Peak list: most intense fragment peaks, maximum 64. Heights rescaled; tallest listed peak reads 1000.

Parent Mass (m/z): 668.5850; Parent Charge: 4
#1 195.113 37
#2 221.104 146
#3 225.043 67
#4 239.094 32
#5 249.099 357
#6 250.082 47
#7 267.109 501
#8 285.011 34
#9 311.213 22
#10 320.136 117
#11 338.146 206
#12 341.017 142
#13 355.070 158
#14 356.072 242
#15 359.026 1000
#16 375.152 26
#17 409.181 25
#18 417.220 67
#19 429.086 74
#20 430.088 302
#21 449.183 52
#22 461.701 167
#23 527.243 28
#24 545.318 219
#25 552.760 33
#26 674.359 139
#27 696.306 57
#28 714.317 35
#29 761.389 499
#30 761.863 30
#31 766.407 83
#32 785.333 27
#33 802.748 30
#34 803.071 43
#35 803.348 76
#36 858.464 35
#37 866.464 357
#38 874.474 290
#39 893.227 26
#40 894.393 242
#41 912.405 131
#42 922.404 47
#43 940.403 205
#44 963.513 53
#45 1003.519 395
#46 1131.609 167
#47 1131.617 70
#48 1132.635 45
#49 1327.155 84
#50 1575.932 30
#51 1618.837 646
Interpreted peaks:
417.22  y3
545.32  y4
674.36  y5
761.39  y6
874.47  y7
1003.52  y8
1131.61  y9
766.41  y13++
1618.84  y14
866.46  y15++
963.51  y17++
267.11  b2
338.15  b3
803.35  b8
940.40  b9
527.24  b10++
714.32  b14++
249.10  b2-H2O
320.14  b3-H2O
449.18  b4-H2O
785.33  b8-H2O
461.70  b9-H2O++
761.86  b15-H2O++
912.41  a9
375.15  internal SADT
409.18  internal AEHA
ID: EHAEHAAGHLSADTIKEISEKNQR
Certainty: 99%
Elemental formula: C111H179N37O40 | Calculated monoisotopic mass: 2670.3110 Da | Bond coverage: 15 of 23 | From protein: Uncharacterized protein (NVIE_014250, A0A060HK41) | Residues: 69-92 | Neutral mass: 2670.311 Da

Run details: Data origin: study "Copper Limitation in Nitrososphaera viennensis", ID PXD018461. Material from Nitrososphaera viennensis EN76 was analysed. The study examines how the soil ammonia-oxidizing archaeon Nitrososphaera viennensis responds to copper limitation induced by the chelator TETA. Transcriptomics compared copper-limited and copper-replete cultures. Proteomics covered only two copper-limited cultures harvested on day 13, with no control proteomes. Digestion enzyme: trypsin. Data acquired on Q Exactive Plus. Peaks come from MaxQuant's processed lists, in which most multiply charged fragments are given as 1+.